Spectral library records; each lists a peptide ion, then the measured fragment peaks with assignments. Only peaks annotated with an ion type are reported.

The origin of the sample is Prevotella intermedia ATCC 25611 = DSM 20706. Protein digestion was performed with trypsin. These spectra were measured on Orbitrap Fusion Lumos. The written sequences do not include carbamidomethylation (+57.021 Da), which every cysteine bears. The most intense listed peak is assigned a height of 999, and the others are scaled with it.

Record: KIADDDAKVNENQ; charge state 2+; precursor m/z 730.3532
147.076; 283 [y1]
242.186; 187 [b2]
244.093; 186 [y2-NH3]
261.119; 232 [y2]
600.299; 274 [b11(2+)]
658.316; 295 [b6]
721.356; 178 [precursor-H2O(2+)]
721.843; 475 [precursor-NH3(2+)]
802.410; 305 [y7]
857.440; 200 [b8]
956.501; 219 [b9]
1201.494; 326 [y11-NH3]
1218.521; 999 [y11]
ID confidence: near certain

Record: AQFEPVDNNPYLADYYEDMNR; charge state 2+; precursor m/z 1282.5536
120.080; 57 [imm(F)]
136.076; 67 [imm(Y)]
175.119; 182 [y1]
183.076; 117 [b2-NH3]
200.103; 631 [b2]
277.118; 179 [int. FE]
312.155; 167 [int. PVD]
347.171; 207 [b3]
374.172; 115 [int. FEP]
420.202; 387 [y3]
476.215; 140 [b4]
535.230; 161 [y4]
540.240; 278 [int. PVDNN]
664.269; 174 [y5]
827.332; 207 [y6]
990.398; 734 [y7]
1105.427; 343 [y8]
1176.461; 768 [y9]
1289.547; 281 [y10]
1452.607; 135 [y11]
1549.660; 999 [y12]
1663.705; 273 [y13]
1777.751; 146 [y14]
1892.772; 167 [y15]
1893.768; 230 [y15 isotope]
ID confidence: near certain

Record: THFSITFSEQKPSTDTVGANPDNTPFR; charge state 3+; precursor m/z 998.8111
110.071; 63 [imm(H)]
175.119; 83 [y1]
211.118; 101 [a2]
217.082; 50 [int. SE]
221.102; 50 [b2-H2O]
239.114; 999 [b2]
257.160; 63 [int. QK]
285.135; 52 [int. HF]
336.155; 43 [int. TFS]
345.141; 66 [int. SEQ]
368.171; 62 [b3-H2O]
386.182; 410 [b3]
401.166; 78 [int. PSTD]
402.212; 65 [y3-NH3]
419.239; 136 [y3]
455.203; 156 [b4-H2O]
473.214; 140 [b4]
492.208; 62 [int. FSEQ]
520.287; 72 [y4]
568.288; 171 [b5-H2O]
586.297; 81 [b5]
634.330; 370 [y5]
669.335; 129 [b6-H2O]
687.344; 70 [b6]
816.404; 58 [b7-H2O]
846.409; 416 [y7]
903.437; 69 [b8-H2O]
908.942; 70 [y17(2+)]
909.444; 110 [y17(2+) isotope]
960.451; 172 [y8]
1031.487; 119 [y9]
1088.510; 623 [y10]
1154.547; 43 [y21(2+)]
1178.544; 85 [b10]
1187.577; 176 [y11]
1205.071; 66 [y22(2+)]
1261.609; 47 [y23(2+)]
1288.625; 250 [y12]
1378.659; 113 [y25(2+)]
1403.654; 105 [y13]
1404.656; 109 [y13 isotope]
1504.706; 87 [y14]
1591.735; 53 [y15]
1592.736; 64 [y15 isotope]
1670.775; 57 [y16-H2O]
1688.783; 840 [y16]
1816.883; 89 [y17]
ID confidence: near certain

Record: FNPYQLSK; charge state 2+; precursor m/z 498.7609
84.080; 13 [imm(K-NH3)]
86.096; 19 [imm(L/I)]
101.071; 23 [imm(Q)]
120.081; 999 [imm(F)]
129.102; 43 [y1-H2O]
130.086; 22 [y1-NH3]
136.076; 11 [imm(Y)]
147.113; 50 [y1]
214.155; 11 [int. QL-CO]
216.134; 19 [y2-H2O]
233.128; 81 [int. PY-CO]
234.124; 117 [a2]
234.145; 78 [y2]
242.150; 24 [int. QL]
245.092; 289 [b2-NH3]
261.124; 69 [int. PY]
262.119; 305 [b2]
292.129; 29 [int. YQ]
329.182; 15 [int. QLS]
342.145; 13 [b3-NH3]
347.229; 102 [y3]
359.694; 10 [y6-NH3(2+)]
368.206; 347 [y6(2+)]
389.182; 346 [int. PYQ]
405.214; 11 [int. YQL]
457.277; 38 [y4-H2O]
458.261; 74 [y4-NH3]
475.287; 125 [y4]
490.248; 11 [precursor-NH3(2+)]
502.266; 110 [int. PYQL]
589.299; 51 [int. PYQLS]
638.351; 161 [y5]
717.393; 34 [y6-H2O]
735.404; 881 [y6]
849.447; 44 [y7]
ID confidence: near certain

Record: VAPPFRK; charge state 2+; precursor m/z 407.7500
72.080; 213 [imm(V)]
84.080; 98 [imm(K-NH3)]
120.080; 41 [imm(F)]
129.102; 235 [y1-H2O]
130.086; 91 [y1-NH3]
141.102; 60 [int. AP-CO]
143.118; 708 [a2]
147.113; 116 [y1]
169.097; 54 [int. AP]
171.113; 264 [b2]
274.171; 224 [y4(2+)]
314.184; 32 [y5-NH3(2+)]
322.697; 898 [y5(2+)]
358.216; 23 [y6(2+)]
401.229; 33 [int. PFR]
450.281; 70 [y3]
498.281; 60 [int. PPFR]
529.322; 21 [y4-H2O]
530.308; 59 [y4-NH3]
547.334; 999 [y4]
627.361; 50 [y5-NH3]
644.387; 602 [y5]
715.425; 45 [y6]
ID confidence: near certain